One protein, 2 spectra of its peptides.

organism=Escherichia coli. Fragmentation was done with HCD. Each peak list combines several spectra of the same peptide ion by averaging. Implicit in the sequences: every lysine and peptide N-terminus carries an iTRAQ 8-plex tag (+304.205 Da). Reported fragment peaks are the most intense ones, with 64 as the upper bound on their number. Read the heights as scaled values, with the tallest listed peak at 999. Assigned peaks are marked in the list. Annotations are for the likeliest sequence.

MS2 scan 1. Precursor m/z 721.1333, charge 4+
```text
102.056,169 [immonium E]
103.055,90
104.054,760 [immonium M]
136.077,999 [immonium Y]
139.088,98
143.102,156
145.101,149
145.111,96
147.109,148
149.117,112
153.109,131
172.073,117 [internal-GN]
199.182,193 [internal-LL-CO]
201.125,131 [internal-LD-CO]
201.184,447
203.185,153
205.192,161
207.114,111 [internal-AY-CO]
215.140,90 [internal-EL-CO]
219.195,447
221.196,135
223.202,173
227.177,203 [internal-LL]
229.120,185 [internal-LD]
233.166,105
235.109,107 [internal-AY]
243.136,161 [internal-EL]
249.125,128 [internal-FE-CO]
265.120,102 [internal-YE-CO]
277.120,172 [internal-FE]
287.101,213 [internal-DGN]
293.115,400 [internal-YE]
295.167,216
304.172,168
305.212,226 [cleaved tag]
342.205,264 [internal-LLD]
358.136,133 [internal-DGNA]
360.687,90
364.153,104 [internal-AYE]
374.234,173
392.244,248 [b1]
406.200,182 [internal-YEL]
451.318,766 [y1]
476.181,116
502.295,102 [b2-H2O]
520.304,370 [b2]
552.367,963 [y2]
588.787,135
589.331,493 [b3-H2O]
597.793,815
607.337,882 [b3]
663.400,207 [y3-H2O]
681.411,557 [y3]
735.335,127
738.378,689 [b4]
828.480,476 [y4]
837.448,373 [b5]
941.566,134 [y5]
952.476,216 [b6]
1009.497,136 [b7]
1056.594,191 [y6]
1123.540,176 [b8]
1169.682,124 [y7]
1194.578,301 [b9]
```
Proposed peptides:
- SQSMVDGNAYELLLDLFETK: almost certain, 99%

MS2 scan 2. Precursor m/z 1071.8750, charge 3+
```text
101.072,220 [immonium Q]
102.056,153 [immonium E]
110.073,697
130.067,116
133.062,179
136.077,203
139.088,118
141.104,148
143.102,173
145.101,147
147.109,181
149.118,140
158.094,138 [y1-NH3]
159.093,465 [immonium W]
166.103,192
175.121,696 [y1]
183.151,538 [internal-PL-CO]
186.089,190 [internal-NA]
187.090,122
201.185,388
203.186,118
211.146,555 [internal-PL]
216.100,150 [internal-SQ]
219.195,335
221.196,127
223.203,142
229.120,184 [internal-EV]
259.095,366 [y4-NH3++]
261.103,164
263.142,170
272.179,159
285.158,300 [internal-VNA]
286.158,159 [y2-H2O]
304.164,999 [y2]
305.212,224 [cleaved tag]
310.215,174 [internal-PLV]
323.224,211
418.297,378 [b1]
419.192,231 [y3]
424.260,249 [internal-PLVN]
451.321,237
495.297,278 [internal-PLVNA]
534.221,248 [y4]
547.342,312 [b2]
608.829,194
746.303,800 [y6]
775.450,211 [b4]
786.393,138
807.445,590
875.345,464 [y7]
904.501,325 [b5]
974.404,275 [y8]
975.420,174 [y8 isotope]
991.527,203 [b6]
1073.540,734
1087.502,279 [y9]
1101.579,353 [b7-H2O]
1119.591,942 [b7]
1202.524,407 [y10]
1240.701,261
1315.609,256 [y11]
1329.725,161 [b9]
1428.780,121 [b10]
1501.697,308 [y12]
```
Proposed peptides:
- LEVEESQPLVNAVWIDLVEPDDDER: almost certain, 99%

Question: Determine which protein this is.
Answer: Magnesium transport protein CorA (corA, P0ABI4).

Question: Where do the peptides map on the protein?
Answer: LEVEESQPLVNAVWIDLVEPDDDER (15-39), SQSMVDGNAYELLLDLFETK (121-140).

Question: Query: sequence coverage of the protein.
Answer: Coverage = 45/316 residues = 14%.